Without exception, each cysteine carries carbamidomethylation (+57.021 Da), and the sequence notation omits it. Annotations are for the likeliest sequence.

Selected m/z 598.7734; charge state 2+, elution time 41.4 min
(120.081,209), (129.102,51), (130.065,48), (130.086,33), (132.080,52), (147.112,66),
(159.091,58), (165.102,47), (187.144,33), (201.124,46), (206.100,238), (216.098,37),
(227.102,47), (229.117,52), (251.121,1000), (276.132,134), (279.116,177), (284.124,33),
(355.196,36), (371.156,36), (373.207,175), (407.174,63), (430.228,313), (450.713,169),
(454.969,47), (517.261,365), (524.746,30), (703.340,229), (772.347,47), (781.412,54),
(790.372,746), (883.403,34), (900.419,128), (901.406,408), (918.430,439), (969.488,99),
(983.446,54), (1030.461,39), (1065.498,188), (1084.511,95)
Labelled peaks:
  147.11 y1+
  373.21 y3+
  430.23 y4+
  517.26 y5+
  703.34 y6+
  790.37 y7+
  918.43 y8+
  1065.50 y9+
  279.12 b2+
  407.17 b3+
  129.10 y1-H2O+
  130.09 y1-NH3+
  355.20 y3-H2O+
  900.42 y8-H2O+
  901.41 y8-NH3+
  450.71 y8-H2O++
  251.12 a2+
  216.10 int QS
  227.10 int PE
  276.13 int FQ
  284.12 int GPE
  371.16 int SGPE
  120.08 immonium F
  159.09 immonium W
Best match: MFQSWSGPEK
Confidence in the match: 0.99
Mods: none | Formula: C54H77N13O16S | Calculated mass: 1195.5332 Da | Precursor error: -0.8 ppm | Matched intensity: 84% | Protein: F-box/WD repeat-containing protein 7 (FBXW7, Q969H0) | Taxon: Homo sapiens | Measured neutral mass: 1195.532 Da

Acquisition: The analysed material came from Homo sapiens. Proteolysis was carried out with trypsin. The spectra were recorded with HCD fragmentation.